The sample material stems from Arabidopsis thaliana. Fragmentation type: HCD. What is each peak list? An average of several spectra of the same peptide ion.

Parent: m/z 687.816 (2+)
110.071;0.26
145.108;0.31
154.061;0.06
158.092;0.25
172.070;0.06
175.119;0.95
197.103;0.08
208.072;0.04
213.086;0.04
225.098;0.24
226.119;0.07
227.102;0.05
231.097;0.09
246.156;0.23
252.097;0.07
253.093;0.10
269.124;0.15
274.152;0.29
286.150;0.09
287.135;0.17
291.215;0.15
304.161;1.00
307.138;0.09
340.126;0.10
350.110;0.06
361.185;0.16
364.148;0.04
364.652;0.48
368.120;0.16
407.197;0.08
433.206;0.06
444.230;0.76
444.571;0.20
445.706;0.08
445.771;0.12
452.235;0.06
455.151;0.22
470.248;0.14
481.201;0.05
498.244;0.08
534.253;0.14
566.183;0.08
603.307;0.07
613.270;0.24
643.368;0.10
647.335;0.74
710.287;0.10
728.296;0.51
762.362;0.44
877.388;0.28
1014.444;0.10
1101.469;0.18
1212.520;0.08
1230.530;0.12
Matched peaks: 110.07: H immonium | 145.11: tag ion | 158.09: y1-NH3 | 175.12: y1 | 197.10: internal SH-CO | 213.09: internal TE-H2O | 225.10: internal SH | 231.10: internal TE | 246.16: a1 | 253.09: internal HD | 274.15: b1 | 286.15: y2-H2O | 287.14: y2-NH3 | 304.16: y2 | 340.13: internal SHD | 361.19: b2 | 364.65: b5²⁺ | 368.12: internal HDD | 433.21: y3 | 455.15: internal SHDD | 470.25: a3 | 481.20: internal HDDI | 498.24: b3 | 534.25: y4 | 613.27: b4 | 647.34: y5 | 710.29: b5-H2O | 728.30: b5 | 762.36: y6 | 877.39: y7 | 1014.44: y8 | 1101.47: y9
Peptide: [+144.1021]-ESHDDITEER
Confidence: 99%
PTMs: an iTRAQ 4-plex tag on the N-terminus
Formula: C52[13C]3H87N16[15N]O24
Calculated monoisotopic mass: 1373.6181 Da
Species: Arabidopsis thaliana
Residues whose order the peaks leave open: none